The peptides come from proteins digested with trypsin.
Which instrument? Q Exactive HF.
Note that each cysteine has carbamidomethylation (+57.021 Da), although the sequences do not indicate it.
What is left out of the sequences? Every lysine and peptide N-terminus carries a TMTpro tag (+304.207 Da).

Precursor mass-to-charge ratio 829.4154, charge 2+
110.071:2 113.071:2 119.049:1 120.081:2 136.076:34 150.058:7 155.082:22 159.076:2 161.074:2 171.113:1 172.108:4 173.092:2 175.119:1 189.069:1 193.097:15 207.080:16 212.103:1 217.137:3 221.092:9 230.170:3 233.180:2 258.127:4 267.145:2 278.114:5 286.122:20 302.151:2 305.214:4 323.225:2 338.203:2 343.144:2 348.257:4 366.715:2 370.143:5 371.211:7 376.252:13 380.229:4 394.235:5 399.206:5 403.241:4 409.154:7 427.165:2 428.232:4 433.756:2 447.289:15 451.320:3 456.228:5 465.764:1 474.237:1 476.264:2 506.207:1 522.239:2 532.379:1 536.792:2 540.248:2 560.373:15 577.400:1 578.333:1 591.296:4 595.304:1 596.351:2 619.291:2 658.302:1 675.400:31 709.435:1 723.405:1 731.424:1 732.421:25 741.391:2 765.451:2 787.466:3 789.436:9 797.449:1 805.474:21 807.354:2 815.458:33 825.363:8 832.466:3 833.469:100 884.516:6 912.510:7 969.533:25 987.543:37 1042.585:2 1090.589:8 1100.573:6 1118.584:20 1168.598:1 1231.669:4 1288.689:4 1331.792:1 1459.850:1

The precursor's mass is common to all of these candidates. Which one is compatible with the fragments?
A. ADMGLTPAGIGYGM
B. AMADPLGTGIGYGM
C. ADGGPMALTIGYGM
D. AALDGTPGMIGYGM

Candidate D.

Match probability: 99%
Fragment annotation: 136.08 immonium Y; 150.06 y1; 155.08 internal PG; 159.08 internal GT; 171.11 internal IG; 189.07 y2-18; 193.10 internal GY-28; 207.08 y2; 221.09 internal GY; 278.11 internal GYG; 286.12 internal PGM; 302.15 internal GMI; 305.21 whole tag; 348.26 a1; 370.14 y3; 376.25 b1; 399.21 internal PGMI; 409.15 y4-18; 427.17 y4; 447.29 b2; 456.23 internal PGMIG; 532.38 a3; 540.25 y5; 560.37 b3; 619.29 internal PGMIGY; 675.40 b4; 732.42 b5; 805.47 a6; 815.46 b6-18; 825.36 y8; 833.47 b6; 912.51 b7-18; 969.53 b8-18; 987.54 b8; 1090.59 a9; 1100.57 b9-18; 1118.58 b9; 1231.67 b10; 1288.69 b11